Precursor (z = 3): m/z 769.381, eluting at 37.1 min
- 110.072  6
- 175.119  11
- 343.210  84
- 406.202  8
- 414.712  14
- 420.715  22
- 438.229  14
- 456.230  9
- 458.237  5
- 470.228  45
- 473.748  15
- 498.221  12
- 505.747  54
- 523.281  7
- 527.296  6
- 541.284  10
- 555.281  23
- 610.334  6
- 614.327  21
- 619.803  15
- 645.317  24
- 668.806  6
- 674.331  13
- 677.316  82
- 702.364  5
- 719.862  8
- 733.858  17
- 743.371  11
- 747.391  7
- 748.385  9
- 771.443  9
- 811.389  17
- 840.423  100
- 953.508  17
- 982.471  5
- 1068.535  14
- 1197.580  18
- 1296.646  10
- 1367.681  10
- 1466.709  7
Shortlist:
#1 REQLM[Oxidation]HQAVEDLPEGVDPAR | 0.99
Calculated monoisotopic mass: 2305.1121 Da
Matched intensity: 84%
Measured neutral mass: 2305.121 Da
Order taken from the database: R1-L4, G15-V16, P18-A19
Ion assignments: y(1) at 175.119, y(3) at 343.210, y(4) at 458.237, y(6) at 614.327, y(7) at 743.371, y(8) at 840.423, y(8)^2 at 420.715, y(9) at 953.508, y(10) at 1068.535, y(11) at 1197.580, y(12) at 1296.646, y(13) at 1367.681, b(4) at 527.296, b(5) at 674.331, b(6) at 811.389, b(6)^2 at 406.202, b(7)^2 at 470.228, b(8)^2 at 505.747, b(9)^2 at 555.281, b(10)^2 at 619.803, b(11)^2 at 677.316, b(12) at 1466.709, b(12)^2 at 733.858, b(17)^2 at 982.471, b(5)-CH4SO at 610.334, b(6)-CH4SO at 747.391, b(11)-NH3^2 at 668.806, internal PEGVD at 498.221, H immonium at 110.072

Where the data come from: Sample origin: Homo sapiens. Proteolytic enzyme: trypsin. The experiment used HCD for fragmentation.